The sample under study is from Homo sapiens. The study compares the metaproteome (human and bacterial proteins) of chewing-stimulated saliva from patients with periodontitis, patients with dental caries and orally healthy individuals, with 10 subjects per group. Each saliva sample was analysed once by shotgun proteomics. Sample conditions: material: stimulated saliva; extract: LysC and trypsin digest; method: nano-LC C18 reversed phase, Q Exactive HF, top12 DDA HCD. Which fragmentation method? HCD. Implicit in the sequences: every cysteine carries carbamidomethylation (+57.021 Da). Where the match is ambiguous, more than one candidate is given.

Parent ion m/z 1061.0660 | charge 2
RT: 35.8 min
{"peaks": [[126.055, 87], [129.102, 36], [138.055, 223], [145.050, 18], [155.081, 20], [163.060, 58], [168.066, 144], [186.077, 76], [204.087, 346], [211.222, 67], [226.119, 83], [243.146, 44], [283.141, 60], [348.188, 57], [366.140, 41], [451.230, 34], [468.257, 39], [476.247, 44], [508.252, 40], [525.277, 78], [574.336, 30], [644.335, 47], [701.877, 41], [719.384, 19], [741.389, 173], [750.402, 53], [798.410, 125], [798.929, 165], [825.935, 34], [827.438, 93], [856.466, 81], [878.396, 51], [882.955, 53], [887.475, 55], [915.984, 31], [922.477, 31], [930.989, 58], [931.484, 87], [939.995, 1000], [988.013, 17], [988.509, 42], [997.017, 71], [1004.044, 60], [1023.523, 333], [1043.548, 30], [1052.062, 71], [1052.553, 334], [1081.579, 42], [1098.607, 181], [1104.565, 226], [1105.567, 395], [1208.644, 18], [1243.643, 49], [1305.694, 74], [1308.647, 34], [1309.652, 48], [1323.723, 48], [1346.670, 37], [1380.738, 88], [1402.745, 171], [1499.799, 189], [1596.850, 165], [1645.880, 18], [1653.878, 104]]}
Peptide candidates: {"NKPQGPPPPGKPQGPPAQGGSK": "near certain"}
Molecular formula: C93H149N29O28; Calculated mass: 2120.1127 Da; Share of listed intensity explained: 67%; Protein's organism: Homo sapiens
Fragment matches: 129.102: y1-18 | 155.081: internal GP | 226.119: b2-17 | 243.146: b2 | 283.141: internal PQG | 348.188: y4 | 451.230: b4-17 | 468.257: b4 | 476.247: y5 | 508.252: b5-17 | 525.277: b5 | 574.336: internal PPPPGK | 644.335: y7 | 701.877: y15^2+ | 719.384: b7 | 741.389: y8 | 750.402: y16^2+ | 798.410: y9 | 798.929: y17^2+ | 827.438: y18^2+ | 882.955: y19-17^2+ | 887.475: b18^2+ | 915.984: b19^2+ | 930.989: y20-18^2+ | 931.484: y20-17^2+ | 939.995: y20^2+ | 988.013: b21^2+ | 1004.044: y21^2+ | 1023.523: y11 | 1052.062: p-18^2+ | 1052.553: p-17^2+ | 1081.579: b11-17 | 1098.607: b11 | 1208.644: y13 | 1305.694: y14 | 1323.723: b13 | 1380.738: b14 | 1402.745: y15 | 1499.799: y16 | 1596.850: y17 | 1645.880: b17 | 1653.878: y18